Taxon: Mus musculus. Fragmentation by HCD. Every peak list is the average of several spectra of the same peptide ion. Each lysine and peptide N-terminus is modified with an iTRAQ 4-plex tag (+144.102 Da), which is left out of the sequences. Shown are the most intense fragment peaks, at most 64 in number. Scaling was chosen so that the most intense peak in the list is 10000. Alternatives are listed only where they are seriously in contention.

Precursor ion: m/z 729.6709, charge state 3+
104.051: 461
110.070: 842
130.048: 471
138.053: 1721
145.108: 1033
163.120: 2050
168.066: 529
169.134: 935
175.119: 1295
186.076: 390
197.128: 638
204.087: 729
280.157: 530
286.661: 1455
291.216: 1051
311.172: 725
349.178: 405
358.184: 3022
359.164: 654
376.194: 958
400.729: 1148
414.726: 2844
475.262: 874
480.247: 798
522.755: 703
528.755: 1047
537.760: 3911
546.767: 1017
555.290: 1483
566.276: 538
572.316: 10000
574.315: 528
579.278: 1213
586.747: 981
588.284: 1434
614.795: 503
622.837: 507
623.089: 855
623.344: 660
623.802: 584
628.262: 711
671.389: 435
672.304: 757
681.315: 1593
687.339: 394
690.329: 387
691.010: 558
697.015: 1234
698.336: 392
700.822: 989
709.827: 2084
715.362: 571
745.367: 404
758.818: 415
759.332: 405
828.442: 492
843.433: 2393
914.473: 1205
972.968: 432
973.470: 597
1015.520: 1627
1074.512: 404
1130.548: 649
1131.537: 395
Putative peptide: GSNRSS[Phospho]LMDTADGVPVNSR
Conf.: 0.65
Not ruled out: GSNRS[Phospho]SLMDTADGVPVNSR - 0.30
Protein match: Disco-interacting protein 2 homolog B (Dip2b, Q3UH60) | Position in protein: 251-269
What each peak is (top candidate): [(175.119, "y1"), (376.194, "y3"), (475.262, "y4"), (572.316, "y5"), (286.661, "y5^2"), (671.389, "y6"), (843.433, "y8"), (914.473, "y9"), (1015.520, "y10"), (1130.548, "y11"), (280.157, "b4^2"), (586.747, "b9^2"), (758.818, "b13^2"), (358.184, "y3-H2O"), (359.164, "y3-NH3"), (555.290, "y5-NH3"), (715.362, "b6-H3PO4"), (828.442, "b7-H3PO4"), (414.726, "b7-H3PO4^2"), (480.247, "b8-H3PO4^2"), (1074.512, "b9-H3PO4"), (537.760, "b9-H3PO4^2"), (588.284, "b10-H3PO4^2"), (628.262, "b10-H2O^2"), (623.802, "b11-H3PO4^2"), (681.315, "b12-H3PO4^2"), (709.827, "b13-H3PO4^2"), (697.015, "p-H3PO4^3"), (169.134, "internal-VP-CO"), (197.128, "internal-VP"), (311.172, "internal-PVN"), (104.051, "Imm-M"), (145.108, "tag ion"), (759.332, "b13^2+i"), (1131.537, "y11+i")]